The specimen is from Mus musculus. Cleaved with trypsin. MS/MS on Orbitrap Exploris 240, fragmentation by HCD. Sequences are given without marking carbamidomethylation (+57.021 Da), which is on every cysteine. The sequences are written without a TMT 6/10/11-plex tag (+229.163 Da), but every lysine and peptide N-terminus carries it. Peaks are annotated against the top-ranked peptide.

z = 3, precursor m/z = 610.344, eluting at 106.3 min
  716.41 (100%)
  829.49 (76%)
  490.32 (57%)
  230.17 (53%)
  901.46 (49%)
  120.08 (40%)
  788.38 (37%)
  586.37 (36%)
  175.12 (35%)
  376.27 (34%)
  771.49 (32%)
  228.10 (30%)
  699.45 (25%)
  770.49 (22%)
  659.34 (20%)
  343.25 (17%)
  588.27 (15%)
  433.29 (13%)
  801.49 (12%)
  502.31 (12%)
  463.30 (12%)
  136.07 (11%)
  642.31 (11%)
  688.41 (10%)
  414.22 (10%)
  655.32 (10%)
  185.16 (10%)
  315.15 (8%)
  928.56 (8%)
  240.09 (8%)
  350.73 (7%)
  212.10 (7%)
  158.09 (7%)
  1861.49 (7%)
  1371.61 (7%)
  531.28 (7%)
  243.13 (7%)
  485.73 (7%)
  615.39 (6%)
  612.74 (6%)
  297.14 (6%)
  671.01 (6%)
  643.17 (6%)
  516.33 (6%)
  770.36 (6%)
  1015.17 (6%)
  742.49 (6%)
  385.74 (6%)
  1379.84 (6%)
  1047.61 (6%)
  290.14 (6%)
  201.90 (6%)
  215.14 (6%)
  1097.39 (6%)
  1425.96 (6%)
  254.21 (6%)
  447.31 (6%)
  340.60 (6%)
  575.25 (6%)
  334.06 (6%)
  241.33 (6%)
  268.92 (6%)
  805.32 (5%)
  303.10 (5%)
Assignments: 175.12: y1, 290.14: y2, 531.28: y4, 659.34: y5, 788.38: y6, 901.46: y7, 343.25: b1, 490.32: b2, 716.41: b4, 829.49: b5, 928.56: b6, 158.09: y1-NH3, 642.31: y5-NH3, 770.36: y6-H2O, 688.41: a4, 801.49: a5, 215.14: internal EL-CO, 243.13: internal EL, 120.08: imm(F), 230.17: tag ion
Peptide call: LFPELVLEQQLDR (0.99)
Modified residues: only the fixed ones
Formula: C81[13C]4H138N19[15N]O24
Calculated mass: 1828.0297 Da
Source protein: Protocadherin gamma-C5 (Pcdhgc5, Q91XW9)
Organism: Mus musculus
Residues the ladder does not order: P3-E4, Q10-L11